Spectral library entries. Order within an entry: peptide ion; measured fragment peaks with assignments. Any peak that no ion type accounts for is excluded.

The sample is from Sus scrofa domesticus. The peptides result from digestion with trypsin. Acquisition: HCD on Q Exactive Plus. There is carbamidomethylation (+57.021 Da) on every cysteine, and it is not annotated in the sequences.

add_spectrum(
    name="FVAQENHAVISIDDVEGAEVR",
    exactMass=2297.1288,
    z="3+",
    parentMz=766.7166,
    peaks=[
    (102.055, 13, "imm E"),
    (110.072, 11, "imm H"),
    (120.081, 68, "imm F"),
    (143.118, 23, "int. VA-CO"),
    (158.093, 9, "y1-NH3+"),
    (171.113, 17, "int. VA"),
    (173.128, 31, "int. IS-CO"),
    (175.119, 33, "y1+"),
    (201.123, 27, "int. IS"),
    (219.149, 100, "a2+"),
    (229.118, 11, "int. ID"),
    (247.144, 38, "b2+"),
    (274.186, 36, "y2+"),
    (344.145, 9, "int. IDD"),
    (413.695, 9, "b7++"),
    (431.176, 9, "int. SIDD"),
    (449.212, 14, "b8++"),
    (531.288, 75, "y5+"),
    (589.801, 15, "b11-H2O++"),
    (660.331, 92, "y6+"),
    (759.400, 35, "y7+"),
    (874.424, 37, "y8+"),
    (897.414, 18, "b8+"),
    (989.452, 94, "y9+"),
    (996.487, 47, "b9+"),
    (1026.498, 22, "y19++"),
    (1102.534, 14, "y10+"),
    (1109.568, 26, "b10+"),
    (1178.583, 32, "b11-H2O+"),
    (1189.566, 38, "y11+"),
    (1196.602, 18, "b11+"),
    (1302.642, 23, "y12+"),
    (1472.739, 12, "y14+"),
    (1539.725, 14, "b14+")
]
)
Assignment confidence: almost certain